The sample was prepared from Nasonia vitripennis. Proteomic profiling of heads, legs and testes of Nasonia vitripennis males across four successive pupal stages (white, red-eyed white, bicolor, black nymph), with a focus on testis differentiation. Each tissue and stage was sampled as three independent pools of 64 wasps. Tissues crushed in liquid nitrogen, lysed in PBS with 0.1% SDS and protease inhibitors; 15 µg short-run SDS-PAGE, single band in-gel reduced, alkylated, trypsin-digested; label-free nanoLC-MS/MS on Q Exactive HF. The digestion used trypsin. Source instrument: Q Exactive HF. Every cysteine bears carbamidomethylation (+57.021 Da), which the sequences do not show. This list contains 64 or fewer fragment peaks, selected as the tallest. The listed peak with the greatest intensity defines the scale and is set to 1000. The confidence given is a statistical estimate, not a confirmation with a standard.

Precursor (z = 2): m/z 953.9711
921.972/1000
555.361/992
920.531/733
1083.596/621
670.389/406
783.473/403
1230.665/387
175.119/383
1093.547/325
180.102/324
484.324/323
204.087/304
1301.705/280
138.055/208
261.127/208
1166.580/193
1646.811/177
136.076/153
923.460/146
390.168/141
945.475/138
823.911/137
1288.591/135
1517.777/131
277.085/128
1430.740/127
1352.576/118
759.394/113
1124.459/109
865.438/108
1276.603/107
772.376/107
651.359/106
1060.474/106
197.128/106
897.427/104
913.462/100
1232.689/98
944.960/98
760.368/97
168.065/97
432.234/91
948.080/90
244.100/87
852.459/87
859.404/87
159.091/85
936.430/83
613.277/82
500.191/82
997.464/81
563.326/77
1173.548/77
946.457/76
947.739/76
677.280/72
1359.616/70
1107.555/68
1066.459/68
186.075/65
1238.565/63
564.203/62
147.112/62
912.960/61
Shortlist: {"IM[Oxidation]ESEAFYHLDAPVIR": 0.99}
Monoisotopic mass: 1905.9295 Da
Precursor error: -1.0 ppm
Backbone bonds with an ion: 13 of 15
Protein: Pyruvate dehydrogenase E1 component subunit beta (A0A7M7G6J2)
Protein's organism: Nasonia vitripennis
Peak labels:
921.97 → parent-CH4SO++
555.36 → y5
920.53 → y8
1083.60 → y9
670.39 → y6
783.47 → y7
1230.67 → y10
175.12 → y1
484.32 → y4
1301.71 → y11
261.13 → b2
1646.81 → y14
136.08 → immonium Y
390.17 → b3
823.91 → y14++
1288.59 → b11-CH4SO
1517.78 → y13
277.09 → int M[Oxidation]E
1430.74 → y12
1352.58 → b11
759.39 → y13++
1124.46 → b9
651.36 → y11++
1060.47 → b9-CH4SO
197.13 → b2-CH4SO
897.43 → y15++
944.96 → parent-H2O++
677.28 → b6
1359.62 → b12-CH4SO